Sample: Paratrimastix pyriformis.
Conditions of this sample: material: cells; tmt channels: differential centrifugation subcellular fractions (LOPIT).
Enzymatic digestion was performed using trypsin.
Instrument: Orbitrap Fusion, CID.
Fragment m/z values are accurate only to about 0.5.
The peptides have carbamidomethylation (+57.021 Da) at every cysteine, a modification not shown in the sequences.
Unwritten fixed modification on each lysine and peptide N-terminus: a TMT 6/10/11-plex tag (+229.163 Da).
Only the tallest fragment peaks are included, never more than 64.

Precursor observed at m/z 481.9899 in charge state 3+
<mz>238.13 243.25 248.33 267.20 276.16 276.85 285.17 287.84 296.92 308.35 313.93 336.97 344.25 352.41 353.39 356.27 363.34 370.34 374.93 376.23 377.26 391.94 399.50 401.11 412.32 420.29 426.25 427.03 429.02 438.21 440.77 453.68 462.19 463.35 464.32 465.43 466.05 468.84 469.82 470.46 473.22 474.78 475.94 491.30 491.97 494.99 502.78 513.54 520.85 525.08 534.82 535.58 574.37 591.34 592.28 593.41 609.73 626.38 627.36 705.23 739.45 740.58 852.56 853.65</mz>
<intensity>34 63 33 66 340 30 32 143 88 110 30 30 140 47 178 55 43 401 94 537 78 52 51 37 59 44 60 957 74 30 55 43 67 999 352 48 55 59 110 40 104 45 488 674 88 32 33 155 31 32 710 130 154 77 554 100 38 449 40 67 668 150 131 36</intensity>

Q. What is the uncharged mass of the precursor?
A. The m/z less the proton mass (1.00728), all multiplied by 3, is 1442.948 Da.

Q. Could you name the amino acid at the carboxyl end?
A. Lysine, written K.

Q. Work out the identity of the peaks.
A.
* 376.23 = y1 +K
* 463.35 = y2 +S
* 592.28 = y3 +E
* 296.92 = y3++
* 353.39 = y4++ +L
* 626.38 = b4
* 739.45 = b5 +L
* 370.34 = b5++
* 852.56 = b6 +L
* 427.03 = b6++
* 491.30 = b7++ +E
* 534.82 = b8++ +S
* 574.37 = y3-H2O
* 344.25 = y4-H2O++
* 475.94 = p-H2O+++
* 377.26 = y1 13C
* 464.32 = y2 13C
* 593.41 = y3 13C
* 627.36 = b4 13C
* 740.58 = b5 13C
* 853.65 = b6 13C

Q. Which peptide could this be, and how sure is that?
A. IVAILLESK (high, 99%)

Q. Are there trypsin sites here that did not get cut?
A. The peptide contains none.

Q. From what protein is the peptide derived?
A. TKL protein kinase (PAPYR_2362, A0ABQ8USJ7), residues 170 to 178.

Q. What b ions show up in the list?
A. b4, b5, b6, b7 and b8.